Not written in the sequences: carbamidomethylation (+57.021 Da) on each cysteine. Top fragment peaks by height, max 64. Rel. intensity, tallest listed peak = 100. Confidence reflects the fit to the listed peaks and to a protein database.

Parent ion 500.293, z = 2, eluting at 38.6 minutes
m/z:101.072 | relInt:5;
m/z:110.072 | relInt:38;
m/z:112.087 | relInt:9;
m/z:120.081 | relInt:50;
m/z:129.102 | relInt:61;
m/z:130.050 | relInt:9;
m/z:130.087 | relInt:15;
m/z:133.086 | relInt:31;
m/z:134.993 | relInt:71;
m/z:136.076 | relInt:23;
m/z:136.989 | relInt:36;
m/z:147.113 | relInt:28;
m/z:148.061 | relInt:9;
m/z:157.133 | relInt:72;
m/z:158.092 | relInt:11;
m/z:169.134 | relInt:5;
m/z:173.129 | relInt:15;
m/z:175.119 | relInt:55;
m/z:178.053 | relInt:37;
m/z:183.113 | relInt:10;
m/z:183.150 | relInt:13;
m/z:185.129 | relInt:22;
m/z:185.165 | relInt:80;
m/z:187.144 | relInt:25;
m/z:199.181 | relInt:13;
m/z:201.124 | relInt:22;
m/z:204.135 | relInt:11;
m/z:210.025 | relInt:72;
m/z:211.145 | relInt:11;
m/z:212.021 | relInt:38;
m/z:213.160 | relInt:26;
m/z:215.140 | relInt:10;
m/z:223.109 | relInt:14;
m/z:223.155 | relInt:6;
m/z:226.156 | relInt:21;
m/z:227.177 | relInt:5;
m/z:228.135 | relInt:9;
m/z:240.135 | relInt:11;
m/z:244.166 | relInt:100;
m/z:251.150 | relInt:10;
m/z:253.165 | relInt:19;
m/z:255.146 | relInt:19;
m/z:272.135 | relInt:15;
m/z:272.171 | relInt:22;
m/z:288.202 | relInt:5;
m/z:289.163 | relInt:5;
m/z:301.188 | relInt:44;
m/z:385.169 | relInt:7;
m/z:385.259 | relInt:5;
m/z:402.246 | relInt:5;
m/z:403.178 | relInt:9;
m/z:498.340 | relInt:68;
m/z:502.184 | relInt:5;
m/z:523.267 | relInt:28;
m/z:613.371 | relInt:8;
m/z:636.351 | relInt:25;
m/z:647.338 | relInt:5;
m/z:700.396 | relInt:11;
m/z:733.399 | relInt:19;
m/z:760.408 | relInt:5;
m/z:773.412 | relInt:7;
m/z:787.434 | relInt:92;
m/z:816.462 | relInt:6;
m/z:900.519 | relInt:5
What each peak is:
787.43: y7
185.17: a2
498.34: y4
175.12: y1
213.16: b2
272.17: y2
255.15: y2-NH3
158.09: y1-NH3
700.40: y6
112.09: immonium R-NH3
613.37: y5
900.52: y8
385.26: y3
Leading candidate: VLSSDILPR
Estimated confidence: very high, 99%
Modifications: none | Intensity explained: 26% | Cleavages seen: 8 of 8 | Protein's organism: Mus musculus

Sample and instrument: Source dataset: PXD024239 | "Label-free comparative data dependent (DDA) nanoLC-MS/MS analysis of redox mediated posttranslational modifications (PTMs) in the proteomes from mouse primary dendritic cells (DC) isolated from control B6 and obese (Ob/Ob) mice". Sample from Mus musculus. The study asks whether obesity and type 2 diabetes-like metabolic conditions increase glycation, glycoxidation and carbonylation of proteins in antigen presenting cells. Dendritic cells were isolated from leptin-deficient Ob/Ob mice and age-matched C57BL/6 controls in biological triplicates, and label-free bottom-up proteomics mapped redox-mediated post-translational modifications. The protease used was trypsin. Acquired on Q Exactive HF.